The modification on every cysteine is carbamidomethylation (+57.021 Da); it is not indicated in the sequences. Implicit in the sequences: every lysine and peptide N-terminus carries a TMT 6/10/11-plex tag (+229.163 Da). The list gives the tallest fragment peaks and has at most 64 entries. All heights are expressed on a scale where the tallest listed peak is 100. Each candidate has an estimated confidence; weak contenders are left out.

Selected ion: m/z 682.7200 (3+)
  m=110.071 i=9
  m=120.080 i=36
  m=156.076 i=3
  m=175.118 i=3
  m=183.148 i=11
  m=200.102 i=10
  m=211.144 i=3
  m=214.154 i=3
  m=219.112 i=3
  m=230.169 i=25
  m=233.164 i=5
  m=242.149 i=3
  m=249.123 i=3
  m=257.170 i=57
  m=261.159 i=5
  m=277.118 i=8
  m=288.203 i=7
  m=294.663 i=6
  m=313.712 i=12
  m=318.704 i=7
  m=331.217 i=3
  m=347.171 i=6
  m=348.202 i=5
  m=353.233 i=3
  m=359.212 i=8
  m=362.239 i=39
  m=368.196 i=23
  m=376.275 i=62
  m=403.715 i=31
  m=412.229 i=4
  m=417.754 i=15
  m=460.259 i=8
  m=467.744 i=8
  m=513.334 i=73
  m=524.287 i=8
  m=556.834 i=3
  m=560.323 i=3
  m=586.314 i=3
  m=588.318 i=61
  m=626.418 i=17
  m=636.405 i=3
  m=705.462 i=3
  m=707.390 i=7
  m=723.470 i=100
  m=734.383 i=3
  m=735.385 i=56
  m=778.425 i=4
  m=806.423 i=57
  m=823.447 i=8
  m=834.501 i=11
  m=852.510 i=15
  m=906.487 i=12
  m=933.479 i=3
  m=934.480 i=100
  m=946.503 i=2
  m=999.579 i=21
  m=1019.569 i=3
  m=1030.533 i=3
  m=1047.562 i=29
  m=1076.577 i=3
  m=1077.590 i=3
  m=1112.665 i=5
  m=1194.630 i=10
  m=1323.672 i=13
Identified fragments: [(110.071, "imm. H"), (120.080, "imm. F"), (183.148, "PL-CO internal"), (200.102, "AQ internal"), (211.144, "PL internal"), (214.154, "QI-CO internal"), (219.112, "FA internal"), (230.169, "cleaved tag"), (233.164, "IF-CO internal"), (242.149, "QI internal"), (249.123, "FE-CO internal"), (257.170, "y(2)^2"), (261.159, "IF internal"), (277.118, "FE internal"), (313.712, "y(3)^2"), (331.217, "a(1)"), (347.171, "QFA internal"), (348.202, "PLH internal"), (359.212, "b(1)"), (362.239, "y(4)^2"), (376.275, "y(1)"), (417.754, "y(5)-H2O^2"), (460.259, "b(2)"), (513.334, "y(2)"), (556.834, "y(7)^2"), (560.323, "a(3)"), (588.318, "b(3)"), (626.418, "y(3)"), (705.462, "y(4)-H2O"), (707.390, "a(4)"), (723.470, "y(4)"), (735.385, "b(4)"), (778.425, "a(5)"), (806.423, "b(5)"), (834.501, "y(5)-H2O"), (852.510, "y(5)"), (906.487, "a(6)"), (934.480, "b(6)"), (999.579, "y(6)"), (1019.569, "a(7)"), (1030.533, "b(7)-NH3"), (1047.562, "b(7)"), (1112.665, "y(7)"), (1194.630, "b(8)"), (1323.672, "b(9)")]
Top candidate: ETQFAQIFEPLHK (prob. 99%)
Modifications: only the fixed ones
Elemental formula: C90[13C]8H150N20[15N]2O25
Error: +1.5 ppm
Neutral mass: 2045.138 Da

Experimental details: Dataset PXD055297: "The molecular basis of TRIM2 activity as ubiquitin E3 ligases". Species in the dataset: Homo sapiens and Mus musculus. The sample: method: TMT isobaric labelling, high pH reversed-phase fractionation, nanoLC-MS/MS DDA; fraction: fraction 3. The digest was prepared with trypsin. Fragmentation was done with HCD.